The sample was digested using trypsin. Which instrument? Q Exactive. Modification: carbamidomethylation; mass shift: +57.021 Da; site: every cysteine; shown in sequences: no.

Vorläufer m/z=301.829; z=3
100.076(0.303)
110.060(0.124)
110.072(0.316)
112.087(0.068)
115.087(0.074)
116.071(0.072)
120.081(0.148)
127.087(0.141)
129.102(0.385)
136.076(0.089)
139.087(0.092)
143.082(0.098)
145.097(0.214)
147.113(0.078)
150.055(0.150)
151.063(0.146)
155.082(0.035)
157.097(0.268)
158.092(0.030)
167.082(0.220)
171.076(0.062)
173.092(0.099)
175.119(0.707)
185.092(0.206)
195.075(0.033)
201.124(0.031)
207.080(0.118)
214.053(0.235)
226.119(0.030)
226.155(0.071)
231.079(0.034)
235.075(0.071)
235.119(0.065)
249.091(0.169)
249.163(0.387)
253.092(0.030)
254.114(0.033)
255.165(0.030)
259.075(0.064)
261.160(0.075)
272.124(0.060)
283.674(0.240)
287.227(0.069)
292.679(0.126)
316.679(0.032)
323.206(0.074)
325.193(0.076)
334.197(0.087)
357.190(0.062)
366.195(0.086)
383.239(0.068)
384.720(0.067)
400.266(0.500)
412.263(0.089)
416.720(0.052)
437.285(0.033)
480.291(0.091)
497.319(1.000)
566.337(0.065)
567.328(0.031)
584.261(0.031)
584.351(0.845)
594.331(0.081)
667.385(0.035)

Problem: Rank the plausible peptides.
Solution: ATM[+15.9949]SPPKR 0.99

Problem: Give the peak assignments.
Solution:
mz,ion
175.119,y1
400.266,y3
497.319,y4
249.163,y4^2
584.351,y5
292.679,y5^2
366.195,y6^2
416.720,y7^2
173.092,b2
158.092,y1-NH3
383.239,y3-NH3
480.291,y4-NH3
566.337,y5-H2O
567.328,y5-NH3
283.674,y5-H2O^2
667.385,y6-CH4SO
334.197,y6-CH4SO^2
357.190,y6-H2O^2
384.720,y7-CH4SO^2
155.082,b2-H2O
145.097,a2
157.097,int. SP-CO
167.082,int. SP-H2O
185.092,int. SP
207.080,int. M[+15.9949]S-CO
226.155,int. PK
231.079,int. TM[+15.9949]-H2O
235.075,int. M[+15.9949]S
249.091,int. TM[+15.9949]
323.206,int. PPK
112.087,R-NH3 immonium

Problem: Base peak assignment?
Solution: m/z 497.319 is identified as y4, representing the last 4 residues (PPKR), charge 1+.

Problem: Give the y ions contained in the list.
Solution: y1, y3, y4, y5, y6 and y7.

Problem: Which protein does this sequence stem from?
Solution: Large ribosomal subunit protein uL1 (crp-74, Q7RZS0), residues 208 to 215.